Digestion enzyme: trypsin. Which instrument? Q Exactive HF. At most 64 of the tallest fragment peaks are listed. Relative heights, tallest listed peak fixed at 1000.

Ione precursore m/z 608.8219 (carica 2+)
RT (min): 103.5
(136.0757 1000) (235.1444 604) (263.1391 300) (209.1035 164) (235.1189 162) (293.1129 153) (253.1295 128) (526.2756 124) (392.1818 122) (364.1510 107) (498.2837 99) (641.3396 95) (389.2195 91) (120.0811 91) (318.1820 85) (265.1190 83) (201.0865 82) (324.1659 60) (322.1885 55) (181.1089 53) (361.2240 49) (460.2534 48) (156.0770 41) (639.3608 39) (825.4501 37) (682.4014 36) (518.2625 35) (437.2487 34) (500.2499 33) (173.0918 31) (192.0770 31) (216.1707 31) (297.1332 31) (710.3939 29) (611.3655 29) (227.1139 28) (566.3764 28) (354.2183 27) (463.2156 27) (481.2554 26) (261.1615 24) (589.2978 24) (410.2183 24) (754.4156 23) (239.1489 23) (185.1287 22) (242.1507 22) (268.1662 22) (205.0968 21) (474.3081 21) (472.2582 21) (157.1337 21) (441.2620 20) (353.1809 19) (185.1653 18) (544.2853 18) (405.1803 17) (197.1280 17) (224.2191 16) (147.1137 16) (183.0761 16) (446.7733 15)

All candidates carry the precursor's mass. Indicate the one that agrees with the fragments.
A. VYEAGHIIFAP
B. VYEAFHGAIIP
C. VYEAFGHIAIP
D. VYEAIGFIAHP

VYEAIGFIAHP, listed as D. Matched b and y ions stand at 5 for A, 5 for B, 5 for C and 9 for D.

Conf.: 99%
Ions assigned: immonium F 120.0811, immonium Y 136.0757, int AI-CO 157.1337, int EA-CO 173.0918, int AH-CO 181.1089, int EA-H2O 183.0761, int AI 185.1287, int EA 201.0865, int GF 205.0968, int AH 209.1035, y2-H2O 235.1189, a2 235.1444, int AIG 242.1507, y2 253.1295, int FI 261.1615, b2 263.1391, int YE-CO 265.1190, int YE 293.1129, int IGF 318.1820, int IAH 322.1885, y3 324.1659, int YEA 364.1510, int AIGF 389.2195, b3 392.1818, y4 437.2487, b4 463.2156, y6 641.3396, y7 754.4156, y8 825.4501